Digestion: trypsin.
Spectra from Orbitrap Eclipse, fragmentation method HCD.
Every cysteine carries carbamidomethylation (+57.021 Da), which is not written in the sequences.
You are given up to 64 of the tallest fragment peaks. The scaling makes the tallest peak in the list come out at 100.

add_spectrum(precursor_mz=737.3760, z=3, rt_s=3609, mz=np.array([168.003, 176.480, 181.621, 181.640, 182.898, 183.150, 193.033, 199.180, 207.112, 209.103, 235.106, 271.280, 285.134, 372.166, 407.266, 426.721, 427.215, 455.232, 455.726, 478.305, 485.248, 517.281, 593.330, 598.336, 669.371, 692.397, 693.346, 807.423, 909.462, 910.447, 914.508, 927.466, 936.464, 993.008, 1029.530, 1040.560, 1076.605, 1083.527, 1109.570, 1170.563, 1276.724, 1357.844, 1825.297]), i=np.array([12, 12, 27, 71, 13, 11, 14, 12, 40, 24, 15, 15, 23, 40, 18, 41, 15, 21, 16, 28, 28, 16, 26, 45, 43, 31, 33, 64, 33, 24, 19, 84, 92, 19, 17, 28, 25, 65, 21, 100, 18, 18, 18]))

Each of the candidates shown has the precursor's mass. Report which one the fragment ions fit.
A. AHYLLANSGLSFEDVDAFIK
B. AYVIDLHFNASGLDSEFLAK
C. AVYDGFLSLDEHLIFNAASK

A
For the b and y ions, the match counts are 15 for A, 2 for B and 0 for C.

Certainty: 0.99
Annotation:
y10	1170.563
y8	936.464
b9	927.466
y9	1083.527
y7	807.423
b5	598.336
b6	669.371
b8-H2O++	426.721
b3	372.166
int(SF-CO)	207.112
b9-H2O	909.462
b13-H2O++	693.346
y6	692.397
b10	1040.560
b4	485.248
y4	478.305
y5	593.330
b9-NH3	910.447
b2	209.103
b9-H2O++	455.232
b11-H2O	1109.570
y18-NH3++	993.008
y3	407.266
b9-NH3++	455.726
int(SF)	235.106
b8-NH3++	427.215